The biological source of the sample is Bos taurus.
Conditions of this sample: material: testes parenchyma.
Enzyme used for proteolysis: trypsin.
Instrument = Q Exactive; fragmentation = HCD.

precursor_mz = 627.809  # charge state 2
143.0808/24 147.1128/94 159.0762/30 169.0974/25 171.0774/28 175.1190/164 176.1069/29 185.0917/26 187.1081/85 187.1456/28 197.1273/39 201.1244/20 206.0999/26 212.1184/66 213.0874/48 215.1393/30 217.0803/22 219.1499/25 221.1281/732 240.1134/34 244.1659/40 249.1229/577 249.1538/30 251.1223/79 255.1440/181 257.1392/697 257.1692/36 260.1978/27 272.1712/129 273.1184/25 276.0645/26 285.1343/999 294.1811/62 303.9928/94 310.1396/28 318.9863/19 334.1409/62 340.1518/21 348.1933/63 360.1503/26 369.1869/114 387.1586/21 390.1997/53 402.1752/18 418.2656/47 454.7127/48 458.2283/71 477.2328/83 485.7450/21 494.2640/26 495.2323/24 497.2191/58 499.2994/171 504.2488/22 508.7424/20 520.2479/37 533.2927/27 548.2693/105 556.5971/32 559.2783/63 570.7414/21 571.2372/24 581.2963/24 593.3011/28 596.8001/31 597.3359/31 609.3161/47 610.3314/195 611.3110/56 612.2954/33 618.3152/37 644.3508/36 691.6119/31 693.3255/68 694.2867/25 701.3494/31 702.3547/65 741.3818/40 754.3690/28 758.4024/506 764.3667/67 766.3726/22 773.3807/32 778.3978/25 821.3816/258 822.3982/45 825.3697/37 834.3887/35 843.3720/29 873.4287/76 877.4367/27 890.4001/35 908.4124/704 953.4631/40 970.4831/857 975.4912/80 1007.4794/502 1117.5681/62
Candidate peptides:
#1 HFPDPIASNEK (99%)
PTMs: none
Theoretical neutral mass: 1253.6041 Da
Share of listed intensity explained: 39%
Ion assignments:
* 147.1128 = y1
* 257.1392 = a2
* 273.1184 = internal ASN
* 285.1343 = b2
* 310.1396 = internal PDP
* 390.1997 = y3
* 477.2328 = y4
* 485.7450 = y9 2+
* 494.2640 = internal PDPIA
* 497.2191 = b4
* 548.2693 = y5
* 559.2783 = y10 2+
* 581.2963 = internal PDPIAS
* 612.2954 = internal PIASNE
* 741.3818 = y7-NH3
* 758.4024 = y7
* 778.3978 = b7
* 873.4287 = y8
* 953.4631 = y9-NH3
* 970.4831 = y9
* 1117.5681 = y10
Probably co-isolated: TFVSGAC[Carbamidomethyl]DASIK [z=2] - b2 249.1229, y2 260.1978, b3 348.1933, y4 418.2656, y5 533.2927, y6 693.3255, y8 821.3816, y9 908.4124, y10 1007.4794